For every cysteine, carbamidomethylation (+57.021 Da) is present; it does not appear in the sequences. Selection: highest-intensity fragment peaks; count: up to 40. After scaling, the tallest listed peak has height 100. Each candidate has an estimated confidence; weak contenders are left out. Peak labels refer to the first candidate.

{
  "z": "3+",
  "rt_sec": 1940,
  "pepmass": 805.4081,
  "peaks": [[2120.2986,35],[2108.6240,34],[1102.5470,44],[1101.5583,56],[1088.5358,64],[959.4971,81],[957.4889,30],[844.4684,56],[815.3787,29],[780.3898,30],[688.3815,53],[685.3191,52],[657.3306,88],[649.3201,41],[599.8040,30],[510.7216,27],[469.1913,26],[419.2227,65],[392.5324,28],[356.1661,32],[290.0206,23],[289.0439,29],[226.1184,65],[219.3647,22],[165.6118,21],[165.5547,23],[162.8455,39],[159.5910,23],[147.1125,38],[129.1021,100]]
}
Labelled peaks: 147.1125 (y1 +K) | 688.3815 (y6) | 844.4684 (y8 +GV) | 959.4971 (y9 +D) | 1088.5358 (y10 +E) | 657.3306 (y12++ +PQ) | 957.4889 (b8) | 1101.5583 (b10 +GS) | 599.8040 (b11++ +P) | 129.1021 (y1-H2O)
Proposed peptide: KIKNENTEGSPQEDGVELEGLK
Est. probability: 0.90
PTMs: none; Monoisotopic mass: 2413.1973 Da; Precursor error: +2.2 ppm; Explained intensity: 46%; Source protein: DNA topoisomerase 2-alpha (TOP2A, P11388); Precursor neutral mass: 2413.202 Da

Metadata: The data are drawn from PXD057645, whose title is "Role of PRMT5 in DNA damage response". Source organism: Homo sapiens. Conditions of this sample: treatment: untreated. The enzyme used for digestion was trypsin. Which instrument and fragmentation? Orbitrap Exploris 240 and HCD.